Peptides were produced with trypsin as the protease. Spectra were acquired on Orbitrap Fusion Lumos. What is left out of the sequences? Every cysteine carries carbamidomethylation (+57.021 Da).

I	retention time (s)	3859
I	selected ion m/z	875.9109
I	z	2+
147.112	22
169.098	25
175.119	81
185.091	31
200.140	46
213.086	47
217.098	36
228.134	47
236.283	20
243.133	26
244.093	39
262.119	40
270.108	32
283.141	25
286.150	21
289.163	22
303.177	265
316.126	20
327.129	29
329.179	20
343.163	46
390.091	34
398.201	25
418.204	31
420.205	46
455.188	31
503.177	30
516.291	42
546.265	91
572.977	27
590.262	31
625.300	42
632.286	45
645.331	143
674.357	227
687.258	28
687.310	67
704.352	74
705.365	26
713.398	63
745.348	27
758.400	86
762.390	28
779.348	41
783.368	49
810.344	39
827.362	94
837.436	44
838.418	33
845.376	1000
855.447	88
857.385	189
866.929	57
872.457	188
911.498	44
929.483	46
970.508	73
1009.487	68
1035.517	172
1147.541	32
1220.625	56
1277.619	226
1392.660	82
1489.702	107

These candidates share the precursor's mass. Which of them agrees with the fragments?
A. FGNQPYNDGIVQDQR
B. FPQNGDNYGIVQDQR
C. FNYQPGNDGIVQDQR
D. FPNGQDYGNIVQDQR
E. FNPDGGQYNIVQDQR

E
b and y ions matched to peaks: 5 for A, 5 for B, 8 for C, 8 for D and 12 for E.

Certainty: firm, 99%
Peak identities:
ion	m/z
y1	175.119
y2	303.177
y3	418.204
y4	546.265
y5	645.331
y7	872.457
y8	1035.517
y11	1277.619
y12	1392.660
y13	1489.702
y13^2+	745.348
b2	262.119
y2-NH3	286.150
int PDG	270.108
int NPD	327.129
int VQD	343.163
int PDGGQ	455.188